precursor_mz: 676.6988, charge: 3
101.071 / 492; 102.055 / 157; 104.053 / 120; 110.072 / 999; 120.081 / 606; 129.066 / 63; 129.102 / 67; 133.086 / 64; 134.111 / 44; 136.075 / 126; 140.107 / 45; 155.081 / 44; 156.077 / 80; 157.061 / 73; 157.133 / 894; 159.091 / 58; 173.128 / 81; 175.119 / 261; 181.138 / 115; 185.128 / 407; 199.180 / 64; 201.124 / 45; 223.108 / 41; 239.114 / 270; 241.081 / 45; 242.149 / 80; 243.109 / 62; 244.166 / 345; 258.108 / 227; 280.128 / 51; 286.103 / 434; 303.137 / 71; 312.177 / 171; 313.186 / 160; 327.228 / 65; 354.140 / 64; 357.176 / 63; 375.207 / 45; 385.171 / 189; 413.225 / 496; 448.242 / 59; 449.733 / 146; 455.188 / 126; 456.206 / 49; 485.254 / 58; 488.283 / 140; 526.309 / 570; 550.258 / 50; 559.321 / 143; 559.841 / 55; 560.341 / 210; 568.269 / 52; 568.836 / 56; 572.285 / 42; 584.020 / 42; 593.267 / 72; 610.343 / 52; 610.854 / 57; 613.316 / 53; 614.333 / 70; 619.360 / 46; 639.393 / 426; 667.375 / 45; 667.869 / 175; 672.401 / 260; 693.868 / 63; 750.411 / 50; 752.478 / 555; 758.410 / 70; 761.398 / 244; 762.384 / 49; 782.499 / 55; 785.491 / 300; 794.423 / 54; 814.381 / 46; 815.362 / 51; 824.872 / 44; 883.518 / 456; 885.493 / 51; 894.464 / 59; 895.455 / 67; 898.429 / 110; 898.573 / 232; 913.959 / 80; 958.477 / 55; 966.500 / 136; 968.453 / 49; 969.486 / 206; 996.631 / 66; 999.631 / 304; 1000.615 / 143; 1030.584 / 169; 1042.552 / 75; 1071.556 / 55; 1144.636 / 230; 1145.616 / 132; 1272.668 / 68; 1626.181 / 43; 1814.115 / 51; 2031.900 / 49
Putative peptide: ALQESLNQNFMLIITHR 0.99
Modifications: none; Elemental formula: C89H146N26O26S; Calculated mass: 2027.0622 Da; Species: Homo sapiens; Precursor neutral mass: 2027.075 Da; Stretches of unproven order: A1-L2, E4-S5, N7-Q8
Interpreted peaks:
imm(Q) 101.071
imm(E) 102.055
imm(M) 104.053
imm(H) 110.072
imm(F) 120.081
a2 157.133
internal-SL-28 173.128
y1 175.119
b2 185.128
internal-SL 201.124
internal-TH 239.114
internal-LQ 242.149
internal-NQ 243.109
internal-QE 258.108
y2 312.177
b3 313.186
y3 413.225
y4 526.309
y5 639.393
y11^2 693.868
y12^2 750.411
y6 752.478
y7 883.518
y15-17^2 913.959
y8 1030.584
y9 1144.636

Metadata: The sample was sourced from Homo sapiens. Sample conditions: material: cultured cells; method: SILAC triplex (light, medium, heavy), Q Exactive HCD DDA; mixed cell types: embryonic stem cells, embryonic stem cell-derived MSC, bone marrow-derived MSC; extract: cytosolic protein fraction; fraction: 9. The data were collected using HCD fragmentation.